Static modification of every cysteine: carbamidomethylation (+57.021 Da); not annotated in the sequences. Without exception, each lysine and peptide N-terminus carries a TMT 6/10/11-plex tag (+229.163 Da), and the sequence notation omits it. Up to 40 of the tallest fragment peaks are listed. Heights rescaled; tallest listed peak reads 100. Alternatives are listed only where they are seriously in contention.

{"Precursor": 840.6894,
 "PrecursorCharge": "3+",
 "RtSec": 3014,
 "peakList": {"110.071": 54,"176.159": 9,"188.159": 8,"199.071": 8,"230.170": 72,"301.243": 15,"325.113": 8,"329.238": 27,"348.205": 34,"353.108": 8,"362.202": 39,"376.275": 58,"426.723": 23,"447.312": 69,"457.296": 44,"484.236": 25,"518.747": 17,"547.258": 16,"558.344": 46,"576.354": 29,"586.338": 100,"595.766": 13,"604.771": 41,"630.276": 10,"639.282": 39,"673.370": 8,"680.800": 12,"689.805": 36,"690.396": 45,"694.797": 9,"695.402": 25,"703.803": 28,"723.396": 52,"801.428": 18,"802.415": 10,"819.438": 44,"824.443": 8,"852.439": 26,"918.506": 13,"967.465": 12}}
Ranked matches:
- VQEHEDS(+79.97)GDS(+79.97)EVENEAK (very high)
PTMs: phosphorylation on S7 and phosphorylation on S10 | Molecular formula: C91[13C]8H158N24[15N]2O46P2 | Precursor mass error: -1.7 ppm | Bonds covered: 12 of 16 | Species: Homo sapiens | Observed mass: 2519.046 Da
Marked peaks: 376.275 -> y1, 447.312 -> y2, 576.354 -> y3, 690.396 -> y4, 819.438 -> y5, 918.506 -> y6, 329.238 -> b1, 457.296 -> b2, 586.338 -> b3, 723.396 -> b4, 362.202 -> b4(2+), 852.439 -> b5, 426.723 -> b5(2+), 967.465 -> b6, 484.236 -> b6(2+), 673.370 -> y4-NH3, 801.428 -> y5-H2O, 802.415 -> y5-NH3, 518.747 -> b7-H3PO4(2+), 547.258 -> b8-H3PO4(2+), 604.771 -> b9-H3PO4(2+), 301.243 -> a1, 558.344 -> a3, 695.402 -> a4, 824.443 -> a5, 110.071 -> imm(H), 230.170 -> intact tag

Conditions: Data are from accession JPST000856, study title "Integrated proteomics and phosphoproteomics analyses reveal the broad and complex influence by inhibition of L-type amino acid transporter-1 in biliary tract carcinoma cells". Species of origin: Homo sapiens. Recorded for this sample: strain: KKU-100; material: biliary tract cancer cells; extract: IMAC phosphopeptide enrichment. The peptides result from digestion with trypsin. What were the spectra measured on? Q Exactive.